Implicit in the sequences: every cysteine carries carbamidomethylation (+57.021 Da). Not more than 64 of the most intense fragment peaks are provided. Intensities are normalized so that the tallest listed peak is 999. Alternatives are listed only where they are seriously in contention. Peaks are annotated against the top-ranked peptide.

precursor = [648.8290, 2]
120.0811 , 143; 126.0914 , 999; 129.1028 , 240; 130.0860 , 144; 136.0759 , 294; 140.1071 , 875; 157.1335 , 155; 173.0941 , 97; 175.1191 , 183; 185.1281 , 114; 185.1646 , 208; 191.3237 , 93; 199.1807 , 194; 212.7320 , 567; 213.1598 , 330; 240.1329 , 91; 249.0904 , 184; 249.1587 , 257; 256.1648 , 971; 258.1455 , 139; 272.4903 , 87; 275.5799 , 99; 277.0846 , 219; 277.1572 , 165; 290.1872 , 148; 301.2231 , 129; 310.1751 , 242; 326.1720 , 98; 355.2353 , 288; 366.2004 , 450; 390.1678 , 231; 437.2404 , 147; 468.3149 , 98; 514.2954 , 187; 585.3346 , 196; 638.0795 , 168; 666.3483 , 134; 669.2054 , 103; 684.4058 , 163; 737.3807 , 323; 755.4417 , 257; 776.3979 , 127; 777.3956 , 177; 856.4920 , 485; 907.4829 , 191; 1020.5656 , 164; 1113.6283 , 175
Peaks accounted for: 310.18 = y2 +YK, 666.35 = y5 +DQL, 737.38 = y6 +A, 907.48 = y7 +K[Acetyl], 1020.57 = y8 +L, 277.08 = b2 +M[Oxidation]E, 390.17 = b3 +L, 129.10 = y1-H2O, 130.09 = y1-NH3, 326.17 = b3-CH4SO, 249.09 = a2, 126.09 = Imm-K(ac)-NH3, 136.08 = Imm-Y
Likeliest peptide: M[Oxidation]ELK[Acetyl]ADQLYK
P(correct): 0.99
Other possibilities: nothing close
Modified residues: oxidation on M1 and acetylation on K4; Calculated monoisotopic mass: 1295.6431 Da; Matched intensity: 30%; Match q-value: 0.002

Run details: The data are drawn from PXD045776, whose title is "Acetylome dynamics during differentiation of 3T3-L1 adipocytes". This one is from Mus musculus. Conditions of this sample: strain: 3T3-L1; material: differentiating adipocyte cells; extract: acetyl-lysine peptide immunoaffinity enrichment. Cleavage enzyme: trypsin. Mass spectrometer: Q Exactive HF.